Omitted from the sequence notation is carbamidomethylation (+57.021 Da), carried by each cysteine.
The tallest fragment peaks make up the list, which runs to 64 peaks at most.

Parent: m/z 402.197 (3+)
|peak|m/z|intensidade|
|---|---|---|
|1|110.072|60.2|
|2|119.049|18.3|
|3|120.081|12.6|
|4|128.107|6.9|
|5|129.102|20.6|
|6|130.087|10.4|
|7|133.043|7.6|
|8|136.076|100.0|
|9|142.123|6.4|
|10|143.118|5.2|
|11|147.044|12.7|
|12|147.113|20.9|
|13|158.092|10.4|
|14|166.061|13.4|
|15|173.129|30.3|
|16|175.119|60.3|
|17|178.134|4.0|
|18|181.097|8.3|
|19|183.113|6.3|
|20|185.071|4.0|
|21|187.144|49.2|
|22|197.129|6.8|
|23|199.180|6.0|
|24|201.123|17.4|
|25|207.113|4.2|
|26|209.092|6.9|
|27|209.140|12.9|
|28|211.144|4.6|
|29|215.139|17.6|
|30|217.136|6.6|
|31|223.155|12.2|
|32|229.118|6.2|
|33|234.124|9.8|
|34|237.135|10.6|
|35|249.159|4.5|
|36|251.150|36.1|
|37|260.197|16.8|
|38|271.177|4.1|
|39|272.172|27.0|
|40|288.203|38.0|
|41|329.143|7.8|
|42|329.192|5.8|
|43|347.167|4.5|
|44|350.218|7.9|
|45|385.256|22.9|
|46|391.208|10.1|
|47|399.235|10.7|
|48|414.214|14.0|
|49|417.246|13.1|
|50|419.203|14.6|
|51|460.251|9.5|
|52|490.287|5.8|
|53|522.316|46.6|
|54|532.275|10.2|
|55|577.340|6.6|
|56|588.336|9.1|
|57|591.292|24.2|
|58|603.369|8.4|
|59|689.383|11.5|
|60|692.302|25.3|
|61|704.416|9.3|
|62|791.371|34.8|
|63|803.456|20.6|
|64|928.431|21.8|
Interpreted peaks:
y_1 175.12
y_2 288.20
y_3 417.25
y_4 532.28
y_5 692.30
y_6 791.37
y_7 928.43
b_3 414.21
y_1-NH3 158.09
y_2-NH3 271.18
y_3-H2O 399.24
a_2 249.16
int. LHV 350.22
imm(H) 110.07
imm(C(cam)) 133.04
imm(Y) 136.08
Proposed sequence: YLHVCDEIR 99%
Chemical formula: C52H81N15O16S
Calculated monoisotopic mass: 1203.5706 Da
Bond coverage: 7 of 8
From protein: Nuclear pore complex protein Nup98-Nup96 (LOC118280944, A0A9R0F2A6)
Taxon: Spodoptera frugiperda
Precursor neutral mass: 1203.569 Da
Order not fixed by the main ion series: Y1-L2

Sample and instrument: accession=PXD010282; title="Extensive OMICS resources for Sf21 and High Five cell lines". The study covers Spodoptera frugiperda and Trichoplusia ni. Recorded for this sample: strain: Sf21; material: cells; extract: tryptic peptides, high pH reversed-phase prefractionated; method: MaxQuant Andromeda peak list, HCD FTMS. Proteins were digested with trypsin. Fragments with a clear isotope pattern were recalculated as singly charged ions.